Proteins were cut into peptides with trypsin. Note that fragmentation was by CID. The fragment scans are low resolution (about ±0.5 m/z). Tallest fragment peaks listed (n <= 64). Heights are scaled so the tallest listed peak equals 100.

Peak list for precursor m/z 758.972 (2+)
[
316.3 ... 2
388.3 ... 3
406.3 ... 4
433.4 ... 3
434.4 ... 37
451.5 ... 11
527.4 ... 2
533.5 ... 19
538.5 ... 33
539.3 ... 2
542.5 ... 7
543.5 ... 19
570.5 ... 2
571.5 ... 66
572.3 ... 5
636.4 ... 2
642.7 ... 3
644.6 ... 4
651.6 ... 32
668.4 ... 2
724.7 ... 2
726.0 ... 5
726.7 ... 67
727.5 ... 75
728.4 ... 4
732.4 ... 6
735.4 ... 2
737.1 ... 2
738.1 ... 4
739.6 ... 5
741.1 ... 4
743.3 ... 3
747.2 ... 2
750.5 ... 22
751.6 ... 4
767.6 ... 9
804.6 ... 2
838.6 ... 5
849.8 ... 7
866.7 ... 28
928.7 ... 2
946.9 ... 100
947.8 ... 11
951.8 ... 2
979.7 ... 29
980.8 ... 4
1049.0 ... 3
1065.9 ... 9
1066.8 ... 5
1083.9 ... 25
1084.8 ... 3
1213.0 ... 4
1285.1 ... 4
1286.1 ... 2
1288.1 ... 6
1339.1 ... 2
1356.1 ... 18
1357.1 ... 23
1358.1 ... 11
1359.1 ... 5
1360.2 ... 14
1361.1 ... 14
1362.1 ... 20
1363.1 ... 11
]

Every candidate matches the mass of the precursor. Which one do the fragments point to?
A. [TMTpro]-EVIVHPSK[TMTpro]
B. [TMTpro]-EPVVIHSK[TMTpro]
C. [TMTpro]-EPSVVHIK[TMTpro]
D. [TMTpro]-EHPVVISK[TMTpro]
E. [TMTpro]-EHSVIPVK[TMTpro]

The answer is D. Matched b and y ions stand at 8 for A, 8 for B, 6 for C, 17 for D and 8 for E.

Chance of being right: 99%
Ions assigned:
a(1): 406.3
y(1)-H2O: 433.4
b(1): 434.4
y(1): 451.5
y(7)-H2O 2+: 533.5
y(2): 538.5
y(2) isotope: 539.3
y(7) 2+: 542.5
a(2): 543.5
b(2): 571.5
b(2) isotope: 572.3
y(3): 651.6
b(3): 668.4
a(4): 739.6
b(4): 767.6
a(5): 838.6
y(5): 849.8
b(5): 866.7
y(6)-H2O: 928.7
y(6): 946.9
y(6) isotope: 947.8
a(6): 951.8
b(6): 979.7
b(6) isotope: 980.8
y(7)-H2O: 1065.9
y(7): 1083.9
y(7) isotope: 1084.8